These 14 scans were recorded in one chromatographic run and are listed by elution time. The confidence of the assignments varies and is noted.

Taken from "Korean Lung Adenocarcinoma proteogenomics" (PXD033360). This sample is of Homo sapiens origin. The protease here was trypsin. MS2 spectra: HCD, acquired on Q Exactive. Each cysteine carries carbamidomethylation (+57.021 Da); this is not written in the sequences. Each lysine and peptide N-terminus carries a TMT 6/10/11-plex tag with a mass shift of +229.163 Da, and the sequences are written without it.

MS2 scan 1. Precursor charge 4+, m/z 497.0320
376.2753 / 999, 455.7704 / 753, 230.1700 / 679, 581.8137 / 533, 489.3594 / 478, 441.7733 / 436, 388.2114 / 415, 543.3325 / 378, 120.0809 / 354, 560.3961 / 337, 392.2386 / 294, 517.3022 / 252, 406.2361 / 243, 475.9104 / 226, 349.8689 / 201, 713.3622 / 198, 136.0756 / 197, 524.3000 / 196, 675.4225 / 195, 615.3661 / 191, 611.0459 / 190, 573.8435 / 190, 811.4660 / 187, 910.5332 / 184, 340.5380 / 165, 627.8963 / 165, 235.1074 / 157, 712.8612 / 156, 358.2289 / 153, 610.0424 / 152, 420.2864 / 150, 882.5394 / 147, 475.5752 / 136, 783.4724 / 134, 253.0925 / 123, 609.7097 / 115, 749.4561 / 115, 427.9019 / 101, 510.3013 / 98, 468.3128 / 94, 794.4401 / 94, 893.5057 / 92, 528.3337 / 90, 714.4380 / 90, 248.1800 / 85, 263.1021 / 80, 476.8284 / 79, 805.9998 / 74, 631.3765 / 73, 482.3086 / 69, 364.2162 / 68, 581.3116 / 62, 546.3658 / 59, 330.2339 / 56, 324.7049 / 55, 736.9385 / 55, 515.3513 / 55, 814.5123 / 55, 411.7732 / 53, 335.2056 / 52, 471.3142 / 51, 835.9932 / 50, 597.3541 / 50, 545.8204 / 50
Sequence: RVYYVHDFDALK as its M+1 isotope (prob. 0.99)
Modified residues: only the fixed ones; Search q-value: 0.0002; Order not shown by the fragments: R1-Y3
Fragment annotation:
376.2753  y1
489.3594  y2
560.3961  y3
675.4225  y4
324.7049  b3++
811.4660  b4
406.2361  b4++
910.5332  b5
455.7704  b5++
524.3000  b6++
349.8689  b6+++
581.8137  b7++
388.2114  b7+++
712.8612  b9++
475.5752  b9+++
468.3128  b2-NH3
631.3765  b3-NH3
794.4401  b4-NH3
893.5057  b5-NH3
783.4724  a4
882.5394  a5
235.1074  int DF-CO
253.0925  int HD
263.1021  int DF
120.0809  imm(F)
136.0756  imm(Y)
230.1700  cleaved tag
475.9104  b9+++ 13C
713.3622  b9++ 13C

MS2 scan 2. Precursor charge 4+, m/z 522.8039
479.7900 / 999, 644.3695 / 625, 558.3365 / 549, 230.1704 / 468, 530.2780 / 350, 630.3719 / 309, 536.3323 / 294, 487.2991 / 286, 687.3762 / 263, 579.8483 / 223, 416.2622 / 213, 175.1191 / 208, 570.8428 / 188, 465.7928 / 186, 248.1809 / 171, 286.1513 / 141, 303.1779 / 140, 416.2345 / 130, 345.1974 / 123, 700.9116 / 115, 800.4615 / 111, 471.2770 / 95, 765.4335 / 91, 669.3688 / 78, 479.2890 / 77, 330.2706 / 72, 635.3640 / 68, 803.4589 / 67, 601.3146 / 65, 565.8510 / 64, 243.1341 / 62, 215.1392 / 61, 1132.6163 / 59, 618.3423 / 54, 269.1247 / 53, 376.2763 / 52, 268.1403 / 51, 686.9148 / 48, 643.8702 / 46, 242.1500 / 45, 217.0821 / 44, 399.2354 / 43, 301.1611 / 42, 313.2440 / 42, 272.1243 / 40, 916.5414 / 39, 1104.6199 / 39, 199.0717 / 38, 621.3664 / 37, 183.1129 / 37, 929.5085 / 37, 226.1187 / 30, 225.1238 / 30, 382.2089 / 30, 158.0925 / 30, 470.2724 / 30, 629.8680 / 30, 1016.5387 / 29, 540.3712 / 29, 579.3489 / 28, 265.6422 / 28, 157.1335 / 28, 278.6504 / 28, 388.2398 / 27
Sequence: DANAKLSELEAALQR as its M+1 isotope (prob. 0.99)
Modified residues: only the fixed ones; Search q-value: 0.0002; Order not shown by the fragments: none
Fragment annotation:
175.1191  y1
303.1779  y2
416.2622  y3
487.2991  y4
558.3365  y5
687.3762  y6
800.4615  y7
929.5085  y8
1016.5387  y9
345.1974  b1
416.2345  b2
530.2780  b3
601.3146  b4
479.7900  b5++
536.3323  b6++
579.8483  b7++
644.3695  b8++
700.9116  b9++
765.4335  b10++
158.0925  y1-NH3
286.1513  y2-NH3
399.2354  y3-NH3
470.2724  y4-NH3
669.3688  y6-H2O
471.2770  b5-NH3++
570.8428  b7-H2O++
635.3640  b8-H2O++
388.2398  a2
199.0717  int SE-H2O
215.1392  int EL-CO
217.0821  int SE
225.1238  int EL-H2O
242.1500  int LQ
243.1341  int EL
272.1243  int EAA
230.1704  cleaved tag

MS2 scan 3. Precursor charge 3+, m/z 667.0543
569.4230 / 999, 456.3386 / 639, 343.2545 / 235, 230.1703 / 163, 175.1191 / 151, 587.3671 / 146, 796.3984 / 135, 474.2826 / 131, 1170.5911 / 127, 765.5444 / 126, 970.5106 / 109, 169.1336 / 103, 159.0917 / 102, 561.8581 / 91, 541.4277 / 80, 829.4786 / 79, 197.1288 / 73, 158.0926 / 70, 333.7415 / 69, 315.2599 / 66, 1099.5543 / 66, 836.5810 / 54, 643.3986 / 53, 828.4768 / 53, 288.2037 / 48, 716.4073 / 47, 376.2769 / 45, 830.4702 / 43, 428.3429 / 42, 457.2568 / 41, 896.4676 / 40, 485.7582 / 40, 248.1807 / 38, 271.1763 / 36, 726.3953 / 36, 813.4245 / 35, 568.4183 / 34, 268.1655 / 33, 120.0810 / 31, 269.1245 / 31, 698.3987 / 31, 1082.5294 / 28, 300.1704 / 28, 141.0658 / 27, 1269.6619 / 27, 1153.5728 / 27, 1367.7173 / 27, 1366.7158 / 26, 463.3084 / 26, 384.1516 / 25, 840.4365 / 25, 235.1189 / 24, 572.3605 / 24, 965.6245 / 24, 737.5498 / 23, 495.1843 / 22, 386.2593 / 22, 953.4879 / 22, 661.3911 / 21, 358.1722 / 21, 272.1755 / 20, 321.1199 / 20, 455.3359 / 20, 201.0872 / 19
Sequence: QLTAWIQ(deam)VPGPNSK as its M+1 isotope (prob. 0.30); else QLTAWIQVPGPNSK as its M+2 isotope (prob. 0.05)
Fragment annotation for the first candidate:
376.2769  y1
463.3084  y2
828.4768  y6
572.3605  b3
643.3986  b4
829.4786  b5
159.0917  imm(W)
230.1703  cleaved tag

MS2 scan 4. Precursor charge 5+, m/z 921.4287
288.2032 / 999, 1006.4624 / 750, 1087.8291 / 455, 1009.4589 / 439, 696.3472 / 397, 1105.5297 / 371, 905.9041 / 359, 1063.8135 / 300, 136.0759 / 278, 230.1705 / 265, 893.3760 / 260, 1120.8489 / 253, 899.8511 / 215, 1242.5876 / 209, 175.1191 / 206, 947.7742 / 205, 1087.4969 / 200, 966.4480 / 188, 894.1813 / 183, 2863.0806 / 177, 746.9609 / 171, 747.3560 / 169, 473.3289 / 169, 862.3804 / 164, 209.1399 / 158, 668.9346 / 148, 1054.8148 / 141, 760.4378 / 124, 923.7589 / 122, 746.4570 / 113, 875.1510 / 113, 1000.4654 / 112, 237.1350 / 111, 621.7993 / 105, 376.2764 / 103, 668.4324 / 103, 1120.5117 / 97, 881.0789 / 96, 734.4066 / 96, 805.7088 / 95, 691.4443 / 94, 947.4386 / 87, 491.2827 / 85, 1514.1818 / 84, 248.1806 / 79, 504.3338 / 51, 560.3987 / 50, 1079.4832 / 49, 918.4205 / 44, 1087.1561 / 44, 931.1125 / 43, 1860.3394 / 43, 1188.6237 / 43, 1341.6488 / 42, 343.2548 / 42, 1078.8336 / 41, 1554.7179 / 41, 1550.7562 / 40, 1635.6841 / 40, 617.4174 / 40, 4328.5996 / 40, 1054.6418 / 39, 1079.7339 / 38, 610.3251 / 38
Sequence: IECDDKGDGSCDVRYWPQEAGEYAVHVLCNSEDIR as its M+2 isotope (prob. 0.55); else IECDDKGDGSCDVRYWPQ(deam)EAGEYAVHVLCNSEDIR as its M+1 isotope (prob. 0.45)
Fragment annotation for the first candidate:
175.1191  y1
288.2032  y2
893.3760  y7
1006.4624  y8
1105.5297  y9
1242.5876  y10
621.7993  y10++
1341.6488  y11
931.1125  y23+++
343.2548  b1
747.3560  b4
862.3804  b5
610.3251  b6++
696.3472  b8++
905.9041  b12++
805.7088  b16+++
923.7589  b19+++
947.4386  b20+++
966.4480  b21+++
1009.4589  b22+++
1063.8135  b23+++
1087.4969  b24+++
1120.5117  b25+++
209.1399  int VH-CO
237.1350  int VH
136.0759  imm(Y)
230.1705  cleaved tag
947.7742  b20+++ 13C
1087.8291  b24+++ 13C
1120.8489  b25+++ 13C

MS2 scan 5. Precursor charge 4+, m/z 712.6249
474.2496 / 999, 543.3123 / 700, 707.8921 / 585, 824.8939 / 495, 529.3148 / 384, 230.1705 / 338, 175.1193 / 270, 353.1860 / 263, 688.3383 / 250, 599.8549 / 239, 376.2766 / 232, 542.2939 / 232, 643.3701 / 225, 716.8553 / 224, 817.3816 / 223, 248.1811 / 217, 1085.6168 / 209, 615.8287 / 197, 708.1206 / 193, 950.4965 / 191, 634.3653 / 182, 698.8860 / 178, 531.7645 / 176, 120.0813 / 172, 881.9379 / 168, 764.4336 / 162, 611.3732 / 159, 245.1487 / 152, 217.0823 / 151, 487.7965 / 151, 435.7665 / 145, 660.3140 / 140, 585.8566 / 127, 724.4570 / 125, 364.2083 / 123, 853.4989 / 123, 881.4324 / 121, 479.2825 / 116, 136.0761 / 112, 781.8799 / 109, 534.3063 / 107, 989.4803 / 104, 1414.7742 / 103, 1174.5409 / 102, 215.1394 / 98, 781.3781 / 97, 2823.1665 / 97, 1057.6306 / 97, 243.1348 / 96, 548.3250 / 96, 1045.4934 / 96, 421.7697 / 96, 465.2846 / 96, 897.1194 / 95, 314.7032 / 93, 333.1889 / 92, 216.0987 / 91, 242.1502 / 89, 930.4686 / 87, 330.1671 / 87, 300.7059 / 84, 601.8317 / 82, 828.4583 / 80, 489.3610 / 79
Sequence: IRELESQISELQEDLESERASR as its M+1 isotope (prob. 0.99)
Modified residues: only the fixed ones; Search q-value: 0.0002; Order not shown by the fragments: I1-E3, L4-E5, L15-E16, S17-E18, A20-S21
Fragment annotation:
175.1193  y1
333.1889  y3
245.1487  y4++
353.1860  y6++
474.2496  y8++
531.7645  y9++
660.3140  y11++
716.8553  y12++
781.3781  y13++
824.8939  y14++
881.4324  y15++
314.7032  b3++
435.7665  b5++
479.2825  b6++
1085.6168  b7
543.3123  b7++
599.8549  b8++
643.3701  b9++
1414.7742  b10
707.8921  b10++
764.4336  b11++
828.4583  b12++
950.4965  b14++
688.3383  y6-NH3
817.3816  y7-NH3
930.4686  y8-NH3
1045.4934  y9-NH3
611.3732  b3-NH3
724.4570  b4-NH3
853.4989  b5-NH3
534.3063  b7-H2O++
634.3653  b9-H2O++
698.8860  b10-H2O++
708.1206  precursor-NH3++++
215.1394  int EL-CO
216.0987  int SQ
217.0823  int ES
242.1502  int QI
243.1348  int EL
330.1671  int LES
230.1705  cleaved tag
781.8799  y13++ 13C
881.9379  y15++ 13C

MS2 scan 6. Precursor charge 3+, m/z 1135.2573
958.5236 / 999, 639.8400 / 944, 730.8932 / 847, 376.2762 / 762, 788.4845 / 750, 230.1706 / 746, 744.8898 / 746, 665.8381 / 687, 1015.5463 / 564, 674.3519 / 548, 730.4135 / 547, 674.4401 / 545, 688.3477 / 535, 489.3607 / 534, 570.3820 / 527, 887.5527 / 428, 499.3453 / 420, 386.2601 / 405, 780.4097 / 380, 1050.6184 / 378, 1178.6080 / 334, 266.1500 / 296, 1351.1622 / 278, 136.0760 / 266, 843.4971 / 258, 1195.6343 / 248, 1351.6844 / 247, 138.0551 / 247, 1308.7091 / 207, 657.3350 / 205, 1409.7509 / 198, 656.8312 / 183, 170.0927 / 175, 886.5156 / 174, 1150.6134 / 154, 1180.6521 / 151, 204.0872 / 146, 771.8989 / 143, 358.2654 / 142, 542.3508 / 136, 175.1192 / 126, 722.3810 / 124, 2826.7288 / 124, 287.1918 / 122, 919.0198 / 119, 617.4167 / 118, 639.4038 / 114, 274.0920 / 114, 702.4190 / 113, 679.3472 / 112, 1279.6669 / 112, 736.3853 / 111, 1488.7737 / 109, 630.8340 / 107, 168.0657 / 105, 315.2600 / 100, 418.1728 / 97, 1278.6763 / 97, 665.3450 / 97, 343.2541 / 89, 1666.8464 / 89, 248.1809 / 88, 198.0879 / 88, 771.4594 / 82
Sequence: GVLACLDGYM(ox)NIALEQTEEYVNGQLK as its M+1 isotope (prob. 0.85)
Modified residues: oxidation on M10; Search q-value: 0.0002; Order not shown by the fragments: M10-L14, E15-Q16
Fragment annotation:
376.2762  y1
489.3607  y2
617.4167  y3
674.4401  y4
788.4845  y5
887.5527  y6
1050.6184  y7
1308.7091  y9
1409.7509  y10
1666.8464  y12
287.1918  b1
386.2601  b2
499.3453  b3
570.3820  b4
730.4135  b5
843.4971  b6
958.5236  b7
1015.5463  b8
1178.6080  b9
771.4594  y5-NH3
1488.7737  b12-CH4SO
358.2654  a2
702.4190  a5
1150.6134  a9
136.0760  imm(Y)
230.1706  cleaved tag

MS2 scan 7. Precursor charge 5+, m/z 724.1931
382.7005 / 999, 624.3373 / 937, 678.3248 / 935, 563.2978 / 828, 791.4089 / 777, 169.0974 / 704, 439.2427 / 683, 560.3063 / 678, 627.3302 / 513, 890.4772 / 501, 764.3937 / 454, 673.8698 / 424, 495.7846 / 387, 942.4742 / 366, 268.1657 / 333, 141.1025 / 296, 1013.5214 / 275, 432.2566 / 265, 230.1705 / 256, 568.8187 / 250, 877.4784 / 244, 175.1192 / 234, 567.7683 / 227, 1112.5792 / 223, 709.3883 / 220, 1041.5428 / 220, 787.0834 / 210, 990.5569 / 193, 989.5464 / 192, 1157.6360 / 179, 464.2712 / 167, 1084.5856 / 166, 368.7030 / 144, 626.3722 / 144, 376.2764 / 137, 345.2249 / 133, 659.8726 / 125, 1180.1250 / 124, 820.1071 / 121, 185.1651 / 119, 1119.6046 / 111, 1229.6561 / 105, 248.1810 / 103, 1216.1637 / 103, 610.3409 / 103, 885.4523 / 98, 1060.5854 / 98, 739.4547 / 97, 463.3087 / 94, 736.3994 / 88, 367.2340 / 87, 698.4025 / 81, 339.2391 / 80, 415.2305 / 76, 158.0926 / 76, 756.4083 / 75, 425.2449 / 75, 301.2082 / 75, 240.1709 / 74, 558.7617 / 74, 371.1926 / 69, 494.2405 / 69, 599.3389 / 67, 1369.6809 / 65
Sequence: AYYHLLEQVAPKGDEEGVPAVVIDMSGLR as its M+2 isotope (prob. 0.99)
Modified residues: only the fixed ones; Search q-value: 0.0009; Order not shown by the fragments: P11-G17, G27-L28
Fragment annotation:
175.1192  y1
345.2249  y3
432.2566  y4
563.2978  y5
678.3248  y6
791.4089  y7
890.4772  y8
989.5464  y9
1060.5854  y10
1157.6360  y11
301.2082  b1
464.2712  b2
627.3302  b3
764.3937  b4
382.7005  b4++
877.4784  b5
439.2427  b5++
990.5569  b6
495.7846  b6++
1119.6046  b7
560.3063  b7++
624.3373  b8++
673.8698  b9++
709.3883  b10++
1180.1250  b17++
787.0834  b17+++
1229.6561  b18++
820.1071  b18+++
158.0926  y1-NH3
415.2305  y4-NH3
599.3389  a3
736.3994  a4
141.1025  int AP-CO
169.0974  int AP
268.1657  int VAP
367.2340  int VPAV
371.1926  int LEQ
756.4083  int PKGDE
885.4523  int PKGDEE
230.1705  cleaved tag

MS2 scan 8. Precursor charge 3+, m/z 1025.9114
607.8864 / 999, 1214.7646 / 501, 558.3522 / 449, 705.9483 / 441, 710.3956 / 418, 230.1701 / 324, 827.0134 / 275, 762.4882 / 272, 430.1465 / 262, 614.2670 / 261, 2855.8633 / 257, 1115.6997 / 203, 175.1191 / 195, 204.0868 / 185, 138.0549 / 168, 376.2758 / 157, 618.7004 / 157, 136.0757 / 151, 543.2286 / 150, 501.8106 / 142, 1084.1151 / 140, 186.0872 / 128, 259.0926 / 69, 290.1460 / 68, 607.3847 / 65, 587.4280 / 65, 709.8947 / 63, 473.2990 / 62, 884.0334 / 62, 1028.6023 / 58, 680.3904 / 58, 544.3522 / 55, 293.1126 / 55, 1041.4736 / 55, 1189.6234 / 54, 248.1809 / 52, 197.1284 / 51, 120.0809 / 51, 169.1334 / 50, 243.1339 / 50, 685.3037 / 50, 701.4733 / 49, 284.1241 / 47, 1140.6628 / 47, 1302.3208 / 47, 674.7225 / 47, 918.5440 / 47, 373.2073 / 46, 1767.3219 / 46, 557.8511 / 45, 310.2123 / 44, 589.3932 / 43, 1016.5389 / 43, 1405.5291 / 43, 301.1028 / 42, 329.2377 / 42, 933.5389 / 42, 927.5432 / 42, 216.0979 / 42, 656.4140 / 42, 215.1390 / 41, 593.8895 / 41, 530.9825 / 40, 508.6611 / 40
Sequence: KNPFGLVPVLENSQGQLIYESAIT (prob. 0.99)
Modified residues: only the fixed ones; Precursor mass error: +2.1 ppm; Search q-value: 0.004; Order not shown by the fragments: P3-F4, Q14-Q16, I18-T24
Fragment annotation:
587.4280  b1
701.4733  b2
473.2990  b4++
501.8106  b5++
1115.6997  b6
558.3522  b6++
1214.7646  b7
607.8864  b7++
656.4140  b8++
705.9483  b9++
762.4882  b10++
827.0134  b11++
884.0334  b12++
927.5432  b13++
1084.1151  b16++
1140.6628  b17++
215.1390  y2-H2O
373.2073  y4-H2O
918.5440  b13-H2O++
169.1334  int VP-CO
186.0872  int QG
197.1284  int VP
216.0979  int SQ
243.1339  int LE
293.1126  int YE
310.2123  int LVP
120.0809  imm(F)
136.0757  imm(Y)
230.1701  cleaved tag

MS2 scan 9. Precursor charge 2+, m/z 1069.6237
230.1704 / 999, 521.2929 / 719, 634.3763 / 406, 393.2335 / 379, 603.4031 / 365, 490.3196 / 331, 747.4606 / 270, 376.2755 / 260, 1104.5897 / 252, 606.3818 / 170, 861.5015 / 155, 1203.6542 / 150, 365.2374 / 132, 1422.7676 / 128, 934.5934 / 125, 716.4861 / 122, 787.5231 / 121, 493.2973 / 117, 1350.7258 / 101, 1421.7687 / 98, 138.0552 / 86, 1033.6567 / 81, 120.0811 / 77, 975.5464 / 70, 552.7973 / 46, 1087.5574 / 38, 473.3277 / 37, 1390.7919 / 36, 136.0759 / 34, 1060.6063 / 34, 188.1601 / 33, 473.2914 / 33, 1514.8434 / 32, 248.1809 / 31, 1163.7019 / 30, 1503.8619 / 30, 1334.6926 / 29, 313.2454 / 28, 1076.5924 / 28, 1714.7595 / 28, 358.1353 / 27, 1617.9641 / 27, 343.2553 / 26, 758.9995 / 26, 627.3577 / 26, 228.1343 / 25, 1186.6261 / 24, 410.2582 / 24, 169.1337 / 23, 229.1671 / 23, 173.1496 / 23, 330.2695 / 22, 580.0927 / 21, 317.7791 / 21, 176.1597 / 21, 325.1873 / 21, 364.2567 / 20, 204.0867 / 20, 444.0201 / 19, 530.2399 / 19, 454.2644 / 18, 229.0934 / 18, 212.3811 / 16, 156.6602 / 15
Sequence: YQILNNEVFAILNK as its M+1 isotope (prob. 0.99)
Modified residues: only the fixed ones; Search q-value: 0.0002; Order not shown by the fragments: none
Fragment annotation:
376.2755  y1
490.3196  y2
603.4031  y3
716.4861  y4
787.5231  y5
934.5934  y6
1033.6567  y7
1390.7919  y10
1503.8619  y11
393.2335  b1
521.2929  b2
634.3763  b3
747.4606  b4
861.5015  b5
975.5464  b6
1104.5897  b7
1203.6542  b8
1350.7258  b9
1421.7687  b10
473.2914  y2-NH3
1087.5574  b7-NH3
1186.6261  b8-NH3
365.2374  a1
493.2973  a2
606.3818  a3
1076.5924  a7
1060.6063  precursor-NH3++
228.1343  int LN
229.0934  int NN
358.1353  int NNE
120.0811  imm(F)
136.0759  imm(Y)
230.1704  cleaved tag
1422.7676  b10 13C

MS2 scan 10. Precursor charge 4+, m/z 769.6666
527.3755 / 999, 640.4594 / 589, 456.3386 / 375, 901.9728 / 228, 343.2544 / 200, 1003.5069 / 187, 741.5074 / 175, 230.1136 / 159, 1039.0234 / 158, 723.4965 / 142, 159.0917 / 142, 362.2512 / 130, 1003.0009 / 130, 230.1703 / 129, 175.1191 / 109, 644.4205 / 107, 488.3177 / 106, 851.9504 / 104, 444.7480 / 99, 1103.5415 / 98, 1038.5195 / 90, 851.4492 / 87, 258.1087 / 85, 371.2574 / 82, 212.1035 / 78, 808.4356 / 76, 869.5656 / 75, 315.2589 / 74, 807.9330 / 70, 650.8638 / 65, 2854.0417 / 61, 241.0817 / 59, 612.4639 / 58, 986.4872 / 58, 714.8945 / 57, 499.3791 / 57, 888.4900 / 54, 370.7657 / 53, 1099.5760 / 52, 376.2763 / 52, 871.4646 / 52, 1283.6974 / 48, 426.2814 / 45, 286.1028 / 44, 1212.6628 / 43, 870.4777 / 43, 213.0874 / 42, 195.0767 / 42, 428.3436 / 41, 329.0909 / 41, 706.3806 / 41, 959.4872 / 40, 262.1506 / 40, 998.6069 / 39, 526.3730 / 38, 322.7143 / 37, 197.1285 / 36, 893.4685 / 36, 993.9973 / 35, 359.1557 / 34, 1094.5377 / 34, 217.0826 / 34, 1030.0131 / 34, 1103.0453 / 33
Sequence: LLAITQEASDTSWQALIDEDRLLSR as its M+2 isotope (prob. 0.99)
Modified residues: only the fixed ones; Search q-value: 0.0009; Order not shown by the fragments: A15-D18, E19-D20
Fragment annotation:
175.1191  y1
262.1506  y2
488.3177  y4
644.4205  y5
322.7143  y5++
888.4900  y7
444.7480  y7++
650.8638  y11++
714.8945  y12++
807.9330  y13++
851.4492  y14++
901.9728  y15++
959.4872  y16++
1003.0009  y17++
1038.5195  y18++
1103.0453  y19++
343.2544  b1
456.3386  b2
527.3755  b3
640.4594  b4
741.5074  b5
869.5656  b6
998.6069  b7
870.4777  y7-H2O
871.4646  y7-NH3
986.4872  y8-NH3
1099.5760  y9-NH3
1212.6628  y10-NH3
1283.6974  y11-NH3
706.3806  y12-NH3++
893.4685  y15-NH3++
993.9973  y17-H2O++
1030.0131  y18-NH3++
1094.5377  y19-NH3++
723.4965  b5-H2O
315.2589  a1
428.3436  a2
499.3791  a3
612.4639  a4
212.1035  int TQ-H2O
217.0826  int DT
230.1136  int TQ
258.1087  int QE
359.1557  int TQE
159.0917  imm(W)
230.1703  cleaved tag
808.4356  y13++ 13C
851.9504  y14++ 13C
1003.5069  y17++ 13C
1039.0234  y18++ 13C
1103.5415  y19++ 13C

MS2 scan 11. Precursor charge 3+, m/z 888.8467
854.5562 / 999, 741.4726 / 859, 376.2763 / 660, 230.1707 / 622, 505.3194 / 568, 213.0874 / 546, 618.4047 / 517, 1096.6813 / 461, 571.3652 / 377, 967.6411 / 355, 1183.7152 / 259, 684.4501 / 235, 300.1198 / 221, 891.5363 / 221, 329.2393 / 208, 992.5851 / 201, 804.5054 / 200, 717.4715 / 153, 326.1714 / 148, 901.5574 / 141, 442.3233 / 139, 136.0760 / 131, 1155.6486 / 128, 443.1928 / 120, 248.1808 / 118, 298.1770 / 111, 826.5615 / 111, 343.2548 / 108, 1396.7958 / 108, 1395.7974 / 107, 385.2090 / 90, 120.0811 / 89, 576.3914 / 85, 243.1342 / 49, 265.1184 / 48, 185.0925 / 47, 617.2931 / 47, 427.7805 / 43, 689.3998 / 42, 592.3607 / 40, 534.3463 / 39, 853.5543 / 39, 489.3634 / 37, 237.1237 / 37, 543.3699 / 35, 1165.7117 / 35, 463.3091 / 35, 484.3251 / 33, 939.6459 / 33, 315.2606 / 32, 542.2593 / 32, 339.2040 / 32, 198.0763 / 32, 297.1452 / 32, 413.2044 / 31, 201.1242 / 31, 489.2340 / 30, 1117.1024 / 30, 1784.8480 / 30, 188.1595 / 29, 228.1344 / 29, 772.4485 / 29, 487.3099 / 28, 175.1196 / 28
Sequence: VIELGLLESPDIYTSSVLEK as its M+1 isotope (prob. 0.99)
Modified residues: only the fixed ones; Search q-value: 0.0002; Order not shown by the fragments: P10-D11
Fragment annotation:
376.2763  y1
505.3194  y2
618.4047  y3
717.4715  y4
804.5054  y5
891.5363  y6
992.5851  y7
1155.6486  y8
329.2393  b1
442.3233  b2
571.3652  b3
684.4501  b4
741.4726  b5
854.5562  b6
967.6411  b7
1096.6813  b8
1183.7152  b9
1395.7974  b11
487.3099  y2-H2O
1165.7117  b9-H2O
543.3699  a3
826.5615  a6
939.6459  a7
185.0925  int SP
213.0874  int PD
237.1237  int YT-CO
243.1342  int IE
265.1184  int YT
300.1198  int SPD
326.1714  int PDI
413.2044  int SPDI
489.2340  int PDIY
136.0760  imm(Y)
230.1707  cleaved tag
1396.7958  b11 13C

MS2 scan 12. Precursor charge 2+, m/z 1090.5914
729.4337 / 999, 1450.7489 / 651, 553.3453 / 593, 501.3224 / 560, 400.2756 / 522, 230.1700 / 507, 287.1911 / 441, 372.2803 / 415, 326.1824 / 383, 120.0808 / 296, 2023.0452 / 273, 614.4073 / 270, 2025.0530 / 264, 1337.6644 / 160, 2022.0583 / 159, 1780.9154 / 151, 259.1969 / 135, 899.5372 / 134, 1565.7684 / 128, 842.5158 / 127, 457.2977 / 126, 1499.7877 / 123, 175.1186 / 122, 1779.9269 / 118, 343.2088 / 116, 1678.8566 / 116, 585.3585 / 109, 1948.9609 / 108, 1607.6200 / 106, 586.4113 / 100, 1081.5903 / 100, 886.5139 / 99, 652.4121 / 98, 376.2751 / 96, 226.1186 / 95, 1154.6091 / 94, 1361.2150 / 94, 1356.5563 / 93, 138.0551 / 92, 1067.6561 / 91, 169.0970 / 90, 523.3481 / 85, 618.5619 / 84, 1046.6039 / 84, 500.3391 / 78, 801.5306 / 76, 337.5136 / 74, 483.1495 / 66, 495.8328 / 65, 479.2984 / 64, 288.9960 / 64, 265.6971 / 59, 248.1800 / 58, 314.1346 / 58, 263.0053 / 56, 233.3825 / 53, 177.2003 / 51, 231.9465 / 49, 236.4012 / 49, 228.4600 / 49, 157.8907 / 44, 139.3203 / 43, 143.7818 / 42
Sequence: GITLDLGFSCFSVPLPAR as its M+1 isotope (prob. 0.99)
Modified residues: only the fixed ones; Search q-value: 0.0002; Order not shown by the fragments: S9-C10, F11-S12, P14-L15, P16-A17
Fragment annotation:
175.1186  y1
343.2088  y3
553.3453  y5
652.4121  y6
886.5139  y8
1337.6644  y12
1450.7489  y13
1565.7684  y14
1678.8566  y15
287.1911  b1
400.2756  b2
501.3224  b3
614.4073  b4
729.4337  b5
842.5158  b6
899.5372  b7
1046.6039  b8
326.1824  y3-NH3
259.1969  a1
372.2803  a2
586.4113  a4
169.0970  int PA
120.0808  imm(F)
230.1700  cleaved tag

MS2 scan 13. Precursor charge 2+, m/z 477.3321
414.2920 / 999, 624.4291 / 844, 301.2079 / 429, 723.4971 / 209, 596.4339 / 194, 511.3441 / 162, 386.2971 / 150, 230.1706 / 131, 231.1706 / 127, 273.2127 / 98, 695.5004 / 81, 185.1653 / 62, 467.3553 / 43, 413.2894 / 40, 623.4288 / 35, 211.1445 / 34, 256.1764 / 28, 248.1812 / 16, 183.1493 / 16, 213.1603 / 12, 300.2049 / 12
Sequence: AIPLVLV (prob. 0.98)
Modified residues: only the fixed ones; Precursor mass error: -2.9 ppm; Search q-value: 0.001; Order not shown by the fragments: L6-V7
Fragment annotation:
231.1706  y2
301.2079  b1
414.2920  b2
511.3441  b3
624.4291  b4
723.4971  b5
213.1603  y2-H2O
273.2127  a1
386.2971  a2
596.4339  a4
695.5004  a5
183.1493  int IP-CO
211.1445  int IP
230.1706  cleaved tag

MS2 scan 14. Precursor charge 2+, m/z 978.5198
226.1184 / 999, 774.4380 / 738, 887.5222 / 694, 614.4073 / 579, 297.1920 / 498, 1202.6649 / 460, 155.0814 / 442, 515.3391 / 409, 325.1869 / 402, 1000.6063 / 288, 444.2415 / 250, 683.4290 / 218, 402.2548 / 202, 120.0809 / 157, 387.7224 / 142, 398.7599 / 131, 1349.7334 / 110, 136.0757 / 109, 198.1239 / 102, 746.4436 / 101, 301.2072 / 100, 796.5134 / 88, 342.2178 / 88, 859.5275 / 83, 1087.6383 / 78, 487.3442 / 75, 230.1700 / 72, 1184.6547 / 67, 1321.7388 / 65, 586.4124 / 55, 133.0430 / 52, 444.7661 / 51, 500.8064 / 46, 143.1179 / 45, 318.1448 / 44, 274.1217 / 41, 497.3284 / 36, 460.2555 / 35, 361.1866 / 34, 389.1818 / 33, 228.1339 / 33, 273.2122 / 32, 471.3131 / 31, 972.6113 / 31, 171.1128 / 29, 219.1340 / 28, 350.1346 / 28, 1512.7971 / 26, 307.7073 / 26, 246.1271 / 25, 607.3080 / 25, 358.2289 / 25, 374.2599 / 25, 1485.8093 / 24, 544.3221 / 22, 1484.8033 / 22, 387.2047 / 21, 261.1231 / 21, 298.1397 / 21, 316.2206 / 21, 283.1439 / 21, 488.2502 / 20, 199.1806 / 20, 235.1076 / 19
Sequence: ATLVCLISDFYPGAVT (prob. 0.99)
Modified residues: only the fixed ones; Precursor mass error: -1.4 ppm; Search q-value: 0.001; Order not shown by the fragments: P12-A14, V15-T16
Fragment annotation:
219.1340  y2
444.2415  y5
607.3080  y6
301.2072  b1
402.2548  b2
515.3391  b3
614.4073  b4
774.4380  b5
887.5222  b6
1000.6063  b7
1087.6383  b8
1202.6649  b9
1349.7334  b10
1512.7971  b11
497.3284  b3-H2O
1184.6547  b9-H2O
273.2122  a1
374.2599  a2
487.3442  a3
586.4124  a4
746.4436  a5
859.5275  a6
972.6113  a7
1321.7388  a10
1484.8033  a11
143.1179  int AV-CO
155.0814  int PG
171.1128  int AV
226.1184  int PGA
228.1339  int GAV
246.1271  int CL-CO
261.1231  int YP
274.1217  int CL
318.1448  int YPG
325.1869  int PGAV
350.1346  int SDF
387.2047  int CLI
389.1818  int YPGA
120.0809  imm(F)
133.0430  imm(C(cam))
136.0757  imm(Y)
230.1700  cleaved tag
1485.8093  a11 13C